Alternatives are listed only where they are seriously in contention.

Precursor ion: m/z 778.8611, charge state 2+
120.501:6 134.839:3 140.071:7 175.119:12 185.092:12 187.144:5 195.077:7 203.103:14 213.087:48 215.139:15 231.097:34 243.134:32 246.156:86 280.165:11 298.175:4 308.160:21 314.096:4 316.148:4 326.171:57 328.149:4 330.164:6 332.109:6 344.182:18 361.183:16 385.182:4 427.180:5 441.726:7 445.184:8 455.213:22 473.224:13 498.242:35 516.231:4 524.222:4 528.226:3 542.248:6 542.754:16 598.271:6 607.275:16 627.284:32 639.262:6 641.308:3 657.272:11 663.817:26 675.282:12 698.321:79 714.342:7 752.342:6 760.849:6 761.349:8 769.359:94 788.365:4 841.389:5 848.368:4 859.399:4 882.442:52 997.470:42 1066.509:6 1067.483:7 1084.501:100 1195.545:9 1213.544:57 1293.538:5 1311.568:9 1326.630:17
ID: ETLESDLAAEHDAR
ID confidence: high, 99%
Chemical formula: C63H101N19O27 | Precursor mass error: -2.4 ppm | Intensity explained: 87% | Backbone bonds with an ion: 13 of 13 | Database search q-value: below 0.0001 | Protein: Bacterioferritin (Pden_0616, A1AZN4) | Position in protein: 85-98 | Protein's organism: Paracoccus denitrificans | Precursor neutral mass: 1555.708 Da | Residues whose order the peaks leave open: none
Marked peaks: 175.119: y1+, 187.144: internal TL-CO, 203.103: a2+, 213.087: b2-H2O+, 215.139: internal TL, 231.097: b2+, 243.134: internal LE, 246.156: y2+, 314.096: internal ESD-H2O, 316.148: internal SDL, 326.171: b3-H2O+, 330.164: internal LES, 332.109: internal ESD, 344.182: b3+, 361.183: y3+, 385.182: y7++, 441.726: y8++, 455.213: b4-H2O+, 473.224: b4+, 498.242: y4+, 542.248: b5-H2O+, 542.754: y10++, 598.271: y11-H2O++, 607.275: y11++, 627.284: y5+, 657.272: b6-H2O+, 663.817: y12++, 675.282: b6+, 698.321: y6+, 714.342: y13++, 769.359: y7+, 788.365: b7+, 841.389: b8-H2O+, 859.399: b8+, 882.442: y8+, 997.470: y9+, 1067.483: y10-NH3+, 1084.501: y10+, 1213.544: y11+, 1311.568: b12+, 1326.630: y12+

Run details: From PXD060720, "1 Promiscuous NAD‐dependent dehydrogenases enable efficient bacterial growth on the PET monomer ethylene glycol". Species of origin: Paracoccus denitrificans SD1. Experimental condition: material: cells. The protease here was trypsin. MS instrument: Orbitrap Exploris 480 | fragmentation: HCD.